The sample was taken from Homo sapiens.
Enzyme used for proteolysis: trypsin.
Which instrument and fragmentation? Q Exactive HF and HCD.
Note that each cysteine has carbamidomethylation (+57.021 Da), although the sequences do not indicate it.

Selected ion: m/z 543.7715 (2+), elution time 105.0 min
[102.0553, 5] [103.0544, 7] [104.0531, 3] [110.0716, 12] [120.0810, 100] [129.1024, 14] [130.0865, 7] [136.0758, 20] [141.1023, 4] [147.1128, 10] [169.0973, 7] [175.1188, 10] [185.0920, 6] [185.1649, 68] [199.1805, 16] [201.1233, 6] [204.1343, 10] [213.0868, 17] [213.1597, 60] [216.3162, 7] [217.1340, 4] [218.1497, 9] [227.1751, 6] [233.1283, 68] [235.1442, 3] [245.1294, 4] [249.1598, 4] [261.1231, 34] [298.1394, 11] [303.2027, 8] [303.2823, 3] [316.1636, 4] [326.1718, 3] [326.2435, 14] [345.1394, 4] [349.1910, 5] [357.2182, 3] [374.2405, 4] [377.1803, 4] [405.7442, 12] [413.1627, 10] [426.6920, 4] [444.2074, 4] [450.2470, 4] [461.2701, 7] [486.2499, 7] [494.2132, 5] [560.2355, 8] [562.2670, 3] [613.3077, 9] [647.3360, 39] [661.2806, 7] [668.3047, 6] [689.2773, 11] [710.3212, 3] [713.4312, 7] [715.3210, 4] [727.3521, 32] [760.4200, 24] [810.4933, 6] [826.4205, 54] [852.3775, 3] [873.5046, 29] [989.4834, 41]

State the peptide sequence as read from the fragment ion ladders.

The precursor sits at m/z 543.7715 with charge 2+, so the neutral mass is 1085.528 Da.

Take water plus a proton (19.018) as the start and read the y series from the C-terminus:
y1 175.1188: +156.1010 = R
y3 450.2470: +275.1282 = a gap consistent with F + Q, or K + M(+15.99)
y4 613.3077: +163.0607 = Y
y5 727.3521: +114.0444 = N
y6 826.4205: +99.0684 = V
y7 989.4834: +163.0629 = Y
From the last y ion up to MH+: 97.05 = P

Combined: PYVNY[275.1282 Da]R. These steps give only the mass of each gap.

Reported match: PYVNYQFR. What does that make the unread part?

The gap of 275.1282 is QF, calculated 275.127.
Total: 1085.529 Da calculated, 1085.528 Da from the precursor.

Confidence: 0.99
Assigned peaks: 175.12 (y1), 450.25 (y3), 613.31 (y4), 727.35 (y5), 826.42 (y6), 989.48 (y7), 261.12 (b2), 710.32 (y5-17), 233.13 (a2), 377.18 (int(YVN)), 120.08 (imm. F), 136.08 (imm. Y)